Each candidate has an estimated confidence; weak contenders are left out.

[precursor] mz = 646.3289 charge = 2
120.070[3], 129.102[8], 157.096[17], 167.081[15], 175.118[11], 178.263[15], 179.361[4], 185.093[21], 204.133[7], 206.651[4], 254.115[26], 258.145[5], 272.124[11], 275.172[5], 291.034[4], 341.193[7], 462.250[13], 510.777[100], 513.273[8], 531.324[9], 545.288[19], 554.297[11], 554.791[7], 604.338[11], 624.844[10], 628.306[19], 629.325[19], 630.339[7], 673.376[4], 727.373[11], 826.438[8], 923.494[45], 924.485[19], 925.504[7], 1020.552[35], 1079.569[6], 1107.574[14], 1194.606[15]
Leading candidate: PSSPPVVDTAHGK
Confidence in the match: fairly confident
Other contenders: nothing close
PTMs: none | Chemical formula: C56H90N16O19 | Precursor error: -10.5 ppm | Explained intensity: 73% | Bond coverage: 10 of 12 | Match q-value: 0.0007 | From protein: Carboxylesterase 1F (Ces1f, Q91WU0) | Protein positions: 20-32 | Termini: one end was not made by the enzyme | Residues the ladder does not order: T9-A10, G12-K13
Ion assignments:
204.133 y2 +GK
341.193 y3 +H
513.273 y5 +TA
628.306 y6 +D
727.373 y7 +V
826.438 y8 +V
923.494 y9 +P
462.250 y9++
1020.552 y10 +P
510.777 y10++
1107.574 y11 +S
554.297 y11++
1194.606 y12 +S
185.093 b2 +PS
272.124 b3 +S
129.102 y1-H2O
545.288 y11-H2O++
167.081 b2-H2O
254.115 b3-H2O
157.096 a2

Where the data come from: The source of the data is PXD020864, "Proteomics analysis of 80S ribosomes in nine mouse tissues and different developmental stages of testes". The sample was prepared from Mus musculus. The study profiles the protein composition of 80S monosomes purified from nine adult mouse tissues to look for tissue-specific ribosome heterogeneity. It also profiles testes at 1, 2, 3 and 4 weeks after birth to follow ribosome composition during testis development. Enzyme used for proteolysis: trypsin. The instrument was Orbitrap Fusion Lumos, and the fragmentation method was HCD.